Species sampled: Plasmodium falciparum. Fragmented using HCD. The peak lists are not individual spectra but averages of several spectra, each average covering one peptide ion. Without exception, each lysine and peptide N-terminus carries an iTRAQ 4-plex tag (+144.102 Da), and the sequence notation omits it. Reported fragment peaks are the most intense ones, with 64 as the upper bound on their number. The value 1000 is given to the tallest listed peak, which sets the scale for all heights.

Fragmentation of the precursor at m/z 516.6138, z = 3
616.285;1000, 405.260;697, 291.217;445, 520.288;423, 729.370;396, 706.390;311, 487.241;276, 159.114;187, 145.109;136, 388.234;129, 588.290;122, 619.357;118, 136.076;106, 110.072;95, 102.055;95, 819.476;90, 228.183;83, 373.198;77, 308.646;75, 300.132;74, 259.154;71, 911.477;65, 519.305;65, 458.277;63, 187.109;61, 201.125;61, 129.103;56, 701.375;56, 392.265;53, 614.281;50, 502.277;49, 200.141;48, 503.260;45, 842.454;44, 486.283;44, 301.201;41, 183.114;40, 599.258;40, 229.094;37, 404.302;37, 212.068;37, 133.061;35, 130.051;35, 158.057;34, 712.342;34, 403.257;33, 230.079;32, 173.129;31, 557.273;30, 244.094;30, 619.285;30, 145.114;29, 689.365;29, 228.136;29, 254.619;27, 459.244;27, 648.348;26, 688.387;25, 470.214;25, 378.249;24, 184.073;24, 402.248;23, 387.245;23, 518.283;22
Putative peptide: NNNEIISVDNK
Estimated confidence: 0.99
Share of listed intensity explained: 80%
Bonds covered: 10 of 10
Protein: Repetitive organellar protein (ROPE, O96133)
Location: 1384-1394
Order taken from the database: none
Marked peaks: [(102.055, "Imm-E"), (145.109, "tag ion"), (159.114, "internal-SV-CO"), (173.129, "internal-IS-CO"), (183.114, "internal-IS-H2O"), (187.109, "internal-SV"), (201.125, "internal-IS"), (229.094, "internal-NN"), (230.079, "internal-DN"), (244.094, "internal-NE"), (259.154, "b1"), (291.217, "y1"), (373.198, "b2"), (387.245, "y2-H2O"), (388.234, "y2-NH3"), (405.260, "y2"), (459.244, "a3"), (470.214, "b3-NH3"), (487.241, "b3"), (502.277, "y3-H2O"), (503.260, "y3-NH3"), (520.288, "y3"), (588.290, "a4"), (599.258, "b4-NH3"), (616.285, "b4"), (619.357, "y4"), (689.365, "y5-NH3"), (701.375, "a5"), (706.390, "y5"), (712.342, "b5-NH3"), (729.370, "b5"), (819.476, "y6"), (842.454, "b6"), (911.477, "b7-H2O")]